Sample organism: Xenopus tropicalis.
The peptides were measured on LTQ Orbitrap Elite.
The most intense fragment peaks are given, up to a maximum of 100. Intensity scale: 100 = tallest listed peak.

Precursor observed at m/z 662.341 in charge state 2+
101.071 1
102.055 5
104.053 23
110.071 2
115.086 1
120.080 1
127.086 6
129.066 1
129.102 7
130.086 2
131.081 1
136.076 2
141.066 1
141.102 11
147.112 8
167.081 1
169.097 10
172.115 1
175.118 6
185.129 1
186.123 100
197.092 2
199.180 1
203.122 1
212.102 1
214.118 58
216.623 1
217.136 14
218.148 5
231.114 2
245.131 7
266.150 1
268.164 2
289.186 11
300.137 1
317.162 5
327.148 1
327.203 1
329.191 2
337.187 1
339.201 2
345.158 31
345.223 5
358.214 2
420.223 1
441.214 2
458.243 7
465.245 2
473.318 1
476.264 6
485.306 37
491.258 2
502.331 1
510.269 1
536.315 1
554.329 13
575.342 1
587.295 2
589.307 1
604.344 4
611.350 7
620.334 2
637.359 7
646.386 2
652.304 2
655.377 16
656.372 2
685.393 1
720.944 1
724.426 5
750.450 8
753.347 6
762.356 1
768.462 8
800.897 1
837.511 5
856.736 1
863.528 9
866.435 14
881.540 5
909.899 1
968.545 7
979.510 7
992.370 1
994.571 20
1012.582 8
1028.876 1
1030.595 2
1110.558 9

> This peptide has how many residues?
12 residues in total.

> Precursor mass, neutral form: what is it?
1322.667 Da, obtained as 2 × (m/z − 1.00728).

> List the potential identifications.
#1 NVMILTS[Phospho]PVAAK (prob. 99%)

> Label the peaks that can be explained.
104.05 imm(M) | 129.10 y1-H2O | 130.09 y1-NH3 | 147.11 y1 | 186.12 a2 | 197.09 b2-NH3 | 203.12 VM-CO internal | 214.12 b2 | 217.14 MI-CO internal | 218.15 y2 | 231.11 VM internal | 245.13 MI internal | 268.16 PVA internal | 289.19 y3 | 317.16 a3 | 327.15 b3-H2O | 339.20 PVAA internal | 345.16 b3 | 358.21 MIL internal | 441.21 b4-NH3 | 458.24 b4 | 485.31 y5 | 554.33 y6-H3PO4 | 652.30 y6 | 655.38 y7-H3PO4 | 656.37 y7-H3PO4 isotope | 753.35 y7 | 768.46 y8-H3PO4 | 866.44 y8 | 881.54 y9-H3PO4 | 979.51 y9 | 1012.58 y10-H3PO4 | 1110.56 y10

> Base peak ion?
m/z 186.123 corresponds to a2, i.e. the first 2 residues (NV), charge 1+, minus CO.

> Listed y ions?
y1, y2, y3, y5, y6, y7, y8, y9 and y10.

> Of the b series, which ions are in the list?
b2, b3 and b4.